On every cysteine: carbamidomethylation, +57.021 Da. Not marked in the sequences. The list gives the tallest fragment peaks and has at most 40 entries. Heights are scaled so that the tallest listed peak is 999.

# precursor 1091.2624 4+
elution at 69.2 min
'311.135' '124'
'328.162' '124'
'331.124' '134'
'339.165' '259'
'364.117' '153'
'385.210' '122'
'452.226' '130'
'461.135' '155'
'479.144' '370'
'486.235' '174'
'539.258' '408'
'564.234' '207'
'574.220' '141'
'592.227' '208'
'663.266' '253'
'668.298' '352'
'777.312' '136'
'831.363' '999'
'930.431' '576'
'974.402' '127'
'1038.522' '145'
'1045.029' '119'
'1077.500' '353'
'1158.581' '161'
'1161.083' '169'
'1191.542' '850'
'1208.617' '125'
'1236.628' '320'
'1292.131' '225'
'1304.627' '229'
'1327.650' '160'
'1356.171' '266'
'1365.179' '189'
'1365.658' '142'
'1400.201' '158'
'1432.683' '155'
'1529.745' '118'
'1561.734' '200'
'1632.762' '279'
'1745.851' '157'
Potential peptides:
  TM[Oxidation]DDIANGASDQAEQAQQGVEVVDKLAEQINFVYESYNR, confident, 99%
Elemental formula: C184H285N51O70S
Precursor mass error: +4.0 ppm
Cleavages seen: 20 of 38
From protein: Methyl-accepting chemotaxis sensory transducer (Cthe_3156, A3DK72)
Residues: 143-181
Organism: Acetivibrio thermocellus
Observed mass: 4361.020 Da
Residues the ladder does not order: T1-D3, G8-Q15, A16-Q18, G19-V20, E21-K25, Y37-R39
Ions assigned: 328.162 = internal QAQ, 331.124 = internal SDQ, 364.117 = b3, 385.210 = internal GVEV, 452.226 = y3, 461.135 = b4-H2O, 479.144 = b4, 539.258 = y4, 564.234 = a5, 574.220 = b5-H2O, 592.227 = b5, 663.266 = b6, 668.298 = y5, 777.312 = b7, 831.363 = y6, 930.431 = y7, 1077.500 = y8, 1158.581 = y19 2+, 1191.542 = y9, 1236.628 = y21 2+, 1292.131 = y22-NH3 2+, 1304.627 = y10, 1356.171 = y23-NH3 2+, 1400.201 = y24 2+, 1432.683 = y11, 1561.734 = y12, 1632.762 = y13, 1745.851 = y14

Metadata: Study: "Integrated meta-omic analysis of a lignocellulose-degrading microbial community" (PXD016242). Recorded for this sample: organism: SEM1b microbial consortium (Ruminiclostridium thermocellum, Coprothermobacter proteolyticus, Methanothermobacter thermautotrophicus and others); material: cells from culture; medium: spruce cellulose medium; time: 23 h. Digestion of the proteins employed trypsin. The mass spectrometer used was Q Exactive, with HCD as the fragmentation method.